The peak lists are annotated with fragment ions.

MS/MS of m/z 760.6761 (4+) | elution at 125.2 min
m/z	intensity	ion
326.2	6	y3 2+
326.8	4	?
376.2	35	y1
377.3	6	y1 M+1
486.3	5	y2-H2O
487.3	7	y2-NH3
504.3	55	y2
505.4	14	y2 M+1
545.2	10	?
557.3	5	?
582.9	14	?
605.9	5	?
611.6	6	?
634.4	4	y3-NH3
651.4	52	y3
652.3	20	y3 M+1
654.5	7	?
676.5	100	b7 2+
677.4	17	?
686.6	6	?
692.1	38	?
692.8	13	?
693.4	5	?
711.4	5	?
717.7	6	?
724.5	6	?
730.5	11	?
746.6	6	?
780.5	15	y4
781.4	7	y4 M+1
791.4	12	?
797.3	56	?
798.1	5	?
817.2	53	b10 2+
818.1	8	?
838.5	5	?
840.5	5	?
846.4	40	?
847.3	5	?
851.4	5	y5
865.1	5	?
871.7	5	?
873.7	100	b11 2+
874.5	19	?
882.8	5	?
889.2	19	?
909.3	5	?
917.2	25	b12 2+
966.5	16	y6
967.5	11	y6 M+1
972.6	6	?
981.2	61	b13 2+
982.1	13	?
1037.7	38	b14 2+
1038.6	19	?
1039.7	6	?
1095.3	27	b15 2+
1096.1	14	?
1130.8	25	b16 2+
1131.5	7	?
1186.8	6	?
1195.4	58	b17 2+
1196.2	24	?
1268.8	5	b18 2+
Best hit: (+229.16)-MIFEDEK(+229.16)PALLSQIDAEFQK(+229.16) (0.99)
Mods: a TMT 6/10/11-plex tag on the N-terminus, a TMT 6/10/11-plex tag on K7 and a TMT 6/10/11-plex tag on K20
Precursor mass error: +4.8 ppm
Bond coverage: 11 of 19
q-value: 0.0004
Protein match: Cytoskeleton-associated protein 5 (Ckap5, A2AGT5)
Protein positions: 792-811

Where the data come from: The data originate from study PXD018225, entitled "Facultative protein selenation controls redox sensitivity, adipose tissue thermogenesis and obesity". The sample was prepared from Mus musculus. The protease used was trypsin. Precursors were fragmented using CID; instrument: LTQ Orbitrap Velos. The fragment scans are low resolution (about ±0.5 m/z).